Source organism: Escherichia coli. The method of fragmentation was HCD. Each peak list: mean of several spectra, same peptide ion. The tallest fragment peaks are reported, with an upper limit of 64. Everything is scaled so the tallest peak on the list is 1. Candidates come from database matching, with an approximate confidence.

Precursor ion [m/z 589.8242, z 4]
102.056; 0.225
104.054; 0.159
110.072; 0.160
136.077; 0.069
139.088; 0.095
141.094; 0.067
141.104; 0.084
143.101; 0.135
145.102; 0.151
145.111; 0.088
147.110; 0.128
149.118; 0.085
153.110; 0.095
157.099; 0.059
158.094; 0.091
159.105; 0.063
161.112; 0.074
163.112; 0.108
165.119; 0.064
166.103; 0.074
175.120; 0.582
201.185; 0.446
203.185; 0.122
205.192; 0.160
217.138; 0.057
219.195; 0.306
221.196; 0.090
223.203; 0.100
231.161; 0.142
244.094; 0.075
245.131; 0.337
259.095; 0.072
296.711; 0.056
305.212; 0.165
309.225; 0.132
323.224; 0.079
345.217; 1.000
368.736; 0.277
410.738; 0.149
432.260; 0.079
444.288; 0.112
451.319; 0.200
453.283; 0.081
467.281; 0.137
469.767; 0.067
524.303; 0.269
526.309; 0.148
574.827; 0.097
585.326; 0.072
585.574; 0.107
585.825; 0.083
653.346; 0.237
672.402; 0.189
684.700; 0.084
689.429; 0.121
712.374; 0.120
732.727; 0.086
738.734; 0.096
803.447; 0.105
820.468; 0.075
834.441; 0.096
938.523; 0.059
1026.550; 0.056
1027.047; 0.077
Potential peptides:
- [iTRAQ8plex]-RLDMLNEELSDK[iTRAQ8plex]ER, 99%
PTMs: an iTRAQ 8-plex tag on the N-terminus and an iTRAQ 8-plex tag on K12
Elemental formula: C85[13C]14H170N28[15N]2O33S
Intensity explained: 56%
Bonds covered: 9 of 13
Taxon: Escherichia coli
Order taken from the database: L2-D3, S10-D11, K12-E13
Annotation:
175.120	y1
368.736	y3++
938.523	y5
469.767	y5++
526.309	y6++
712.374	y9++
834.441	y11++
231.161	b1++
689.429	b3
345.217	b3++
820.468	b4
410.738	b4++
467.281	b5++
524.303	b6++
653.346	b8++
158.094	y1-NH3
672.402	b3-NH3
803.447	b4-NH3
585.326	precursor-H2O++++
585.574	precursor-NH3++++
217.138	internal ML-CO
244.094	internal NE
245.131	internal ML
259.095	internal EE
102.056	E immonium
104.054	M immonium
305.212	whole tag
585.825	precursor-NH3++++ isotope